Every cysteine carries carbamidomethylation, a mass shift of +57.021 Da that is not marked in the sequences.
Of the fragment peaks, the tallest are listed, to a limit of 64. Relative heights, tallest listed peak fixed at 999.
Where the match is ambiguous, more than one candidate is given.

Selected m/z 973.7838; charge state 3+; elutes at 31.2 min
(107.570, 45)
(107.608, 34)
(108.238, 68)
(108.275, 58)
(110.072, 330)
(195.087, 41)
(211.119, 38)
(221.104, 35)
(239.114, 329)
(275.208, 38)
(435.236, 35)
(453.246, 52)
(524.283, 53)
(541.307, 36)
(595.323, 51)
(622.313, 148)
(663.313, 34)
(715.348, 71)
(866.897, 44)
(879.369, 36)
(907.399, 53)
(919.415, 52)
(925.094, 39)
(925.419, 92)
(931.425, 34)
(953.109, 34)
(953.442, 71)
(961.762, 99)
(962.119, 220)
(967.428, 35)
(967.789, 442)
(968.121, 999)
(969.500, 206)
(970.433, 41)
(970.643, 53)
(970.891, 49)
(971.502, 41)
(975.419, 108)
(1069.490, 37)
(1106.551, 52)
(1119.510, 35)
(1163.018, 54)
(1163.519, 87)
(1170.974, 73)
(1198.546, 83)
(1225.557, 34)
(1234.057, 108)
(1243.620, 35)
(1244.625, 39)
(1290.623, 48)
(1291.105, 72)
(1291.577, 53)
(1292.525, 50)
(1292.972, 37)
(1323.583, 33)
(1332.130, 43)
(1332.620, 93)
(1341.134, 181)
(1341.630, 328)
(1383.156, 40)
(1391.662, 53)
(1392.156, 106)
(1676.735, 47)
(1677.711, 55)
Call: HTTIAASTSTTDTSDAN[Deamidated]HHPTTEHEKK
How sure: 0.95
PTMs: deamidation on N17
Molecular formula: C119H187N37O49
Calculated mass: 2918.3278 Da
Precursor error: +0.6 ppm
Cleavages seen: 13 of 26
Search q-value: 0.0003
What each peak is: {"prec-NH3³⁺": 968.121, "prec-H2O³⁺": 967.789, "imm H": 110.072, "b2": 239.114, "y11-NH3": 1341.630, "y8": 969.500, "y25²⁺": 1341.134, "y10²⁺": 622.313, "y23²⁺": 1234.057, "y26²⁺ M+1": 1392.156, "y25-NH3²⁺": 1332.620, "y21²⁺ M+1": 1163.519, "y22²⁺": 1198.546, "y12²⁺": 715.348, "y21²⁺": 1163.018, "b5": 524.283, "b18²⁺": 907.399, "y26²⁺": 1391.662, "b4": 453.246, "y9": 1106.551, "b6": 595.323, "b17": 1676.735, "y15²⁺": 866.897, "y25-H2O²⁺": 1332.130, "y10 M+1": 1244.625, "y2": 275.208, "a2": 211.119, "y4": 541.307, "y20²⁺": 1119.510, "b2-H2O": 221.104, "b19-NH3²⁺": 967.428, "y10": 1243.620, "b4-H2O": 435.236, "y23-NH3²⁺": 1225.557}

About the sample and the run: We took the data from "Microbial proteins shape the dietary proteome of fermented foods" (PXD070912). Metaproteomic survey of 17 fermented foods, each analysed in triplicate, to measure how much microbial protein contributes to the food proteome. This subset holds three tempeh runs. Experimental condition: material: tempeh; extract: SDS lysate, S-Trap tryptic peptides. The proteins were cleaved with trypsin. Data were collected with HCD fragmentation on Orbitrap Exploris 480.